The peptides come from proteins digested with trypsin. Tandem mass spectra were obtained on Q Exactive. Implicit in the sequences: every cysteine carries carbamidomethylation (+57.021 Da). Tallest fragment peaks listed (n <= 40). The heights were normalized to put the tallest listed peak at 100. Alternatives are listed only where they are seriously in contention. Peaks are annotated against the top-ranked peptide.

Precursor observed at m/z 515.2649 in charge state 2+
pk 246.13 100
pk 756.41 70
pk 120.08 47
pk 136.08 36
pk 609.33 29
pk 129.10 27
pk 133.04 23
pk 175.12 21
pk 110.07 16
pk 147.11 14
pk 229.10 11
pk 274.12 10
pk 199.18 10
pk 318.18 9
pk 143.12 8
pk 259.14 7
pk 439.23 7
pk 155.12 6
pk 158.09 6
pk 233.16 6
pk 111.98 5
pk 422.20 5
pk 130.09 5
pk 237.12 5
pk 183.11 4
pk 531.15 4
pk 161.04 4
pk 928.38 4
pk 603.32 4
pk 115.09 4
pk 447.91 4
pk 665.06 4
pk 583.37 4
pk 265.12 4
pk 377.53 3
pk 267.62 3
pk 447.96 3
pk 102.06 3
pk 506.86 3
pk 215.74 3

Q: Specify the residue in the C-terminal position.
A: R, that is, arginine.

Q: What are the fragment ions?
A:
y1 +R: 175.12
y3 +YT: 439.23
y5 +GI: 609.33
y6 +F: 756.41
b2 +CL: 274.12
y1-NH3: 158.09
y2-NH3: 259.14
y3-NH3: 422.20
a1: 133.04
a2: 246.13
internal YT-CO: 237.12
internal YT: 265.12
internal LFG: 318.18
imm. F: 120.08
imm. Y: 136.08

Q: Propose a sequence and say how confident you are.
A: CLFGIYTR - 0.95

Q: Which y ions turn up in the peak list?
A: y1, y3, y5 and y6.

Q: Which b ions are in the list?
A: b2.